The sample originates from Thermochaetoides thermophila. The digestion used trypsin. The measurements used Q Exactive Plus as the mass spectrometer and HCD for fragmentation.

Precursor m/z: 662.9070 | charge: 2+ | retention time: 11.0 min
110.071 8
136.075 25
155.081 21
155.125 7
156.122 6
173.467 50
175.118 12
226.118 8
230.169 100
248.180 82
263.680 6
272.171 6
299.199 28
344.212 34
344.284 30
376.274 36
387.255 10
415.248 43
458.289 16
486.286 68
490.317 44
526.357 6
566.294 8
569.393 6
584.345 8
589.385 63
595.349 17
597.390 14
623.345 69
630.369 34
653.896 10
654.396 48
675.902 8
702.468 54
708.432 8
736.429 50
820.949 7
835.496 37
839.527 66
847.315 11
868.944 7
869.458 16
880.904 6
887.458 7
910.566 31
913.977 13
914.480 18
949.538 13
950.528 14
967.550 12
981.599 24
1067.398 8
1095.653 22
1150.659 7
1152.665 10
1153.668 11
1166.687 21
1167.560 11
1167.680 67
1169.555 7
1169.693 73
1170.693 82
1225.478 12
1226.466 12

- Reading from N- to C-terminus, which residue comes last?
  Lysine, written K.

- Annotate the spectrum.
  376.274,y1+
490.317,y2+
589.385,y3+
702.468,y4+
839.527,y5+
910.566,y6+
981.599,y7+
344.212,b1+
415.248,b2+
486.286,b3+
623.345,b4+
736.429,b5+
835.496,b6+
949.538,b7+
387.255,a2+
458.289,a3+
595.349,a4+
708.432,a5+
653.896,precursor-H2O++
654.396,precursor-NH3++
110.071,H immonium
230.169,cleaved tag

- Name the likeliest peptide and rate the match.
  (+229.16)-NAAHLVNK(+229.16) [confident]

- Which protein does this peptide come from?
  Alanine--tRNA ligase (ALA1, G0SF58, Chaetomium thermophilum), residues 346 to 353.